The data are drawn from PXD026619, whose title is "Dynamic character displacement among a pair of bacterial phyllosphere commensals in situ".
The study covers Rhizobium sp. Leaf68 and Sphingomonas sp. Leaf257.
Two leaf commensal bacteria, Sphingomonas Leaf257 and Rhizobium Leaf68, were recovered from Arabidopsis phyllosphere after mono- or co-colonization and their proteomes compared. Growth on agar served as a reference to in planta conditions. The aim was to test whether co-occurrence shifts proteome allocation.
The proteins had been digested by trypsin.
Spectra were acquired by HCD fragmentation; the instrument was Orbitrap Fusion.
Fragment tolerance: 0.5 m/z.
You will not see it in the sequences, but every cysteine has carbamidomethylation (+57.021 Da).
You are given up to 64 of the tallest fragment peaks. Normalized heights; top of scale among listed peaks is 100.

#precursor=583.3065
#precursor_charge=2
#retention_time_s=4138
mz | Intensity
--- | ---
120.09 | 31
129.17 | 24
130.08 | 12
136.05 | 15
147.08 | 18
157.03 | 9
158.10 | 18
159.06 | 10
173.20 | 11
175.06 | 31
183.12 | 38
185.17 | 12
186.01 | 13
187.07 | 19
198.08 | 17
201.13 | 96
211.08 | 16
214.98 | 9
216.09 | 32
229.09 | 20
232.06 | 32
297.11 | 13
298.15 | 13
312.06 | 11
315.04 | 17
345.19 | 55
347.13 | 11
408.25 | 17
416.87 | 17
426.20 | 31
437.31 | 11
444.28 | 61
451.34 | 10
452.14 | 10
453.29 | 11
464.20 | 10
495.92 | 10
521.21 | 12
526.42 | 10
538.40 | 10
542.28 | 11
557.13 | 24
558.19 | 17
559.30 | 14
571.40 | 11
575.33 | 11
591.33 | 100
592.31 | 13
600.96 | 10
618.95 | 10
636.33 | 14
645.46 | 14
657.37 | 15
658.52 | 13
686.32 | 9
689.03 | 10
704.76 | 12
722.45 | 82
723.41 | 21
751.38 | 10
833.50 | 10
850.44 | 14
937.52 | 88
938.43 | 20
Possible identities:
#1 EVSQMFVLGR, 0.99
PTMs: none
Calculated monoisotopic mass: 1164.5961 Da
Precursor error: +2.0 ppm
Bond coverage: 8 of 9
Order not fixed by the main ion series: E1-V2
Fragment ions:
- y1, 175.06
- y2, 232.06
- y3, 345.19
- y4, 444.28
- y5, 591.33
- y6, 722.45
- y7, 850.44
- y8, 937.52
- b2, 229.09
- y1-NH3, 158.10
- b2-H2O, 211.08
- b5-H2O, 557.13
- a2, 201.13
- imm. F, 120.09
- y5 isotope, 592.31
- y6 isotope, 723.41
- y8 isotope, 938.43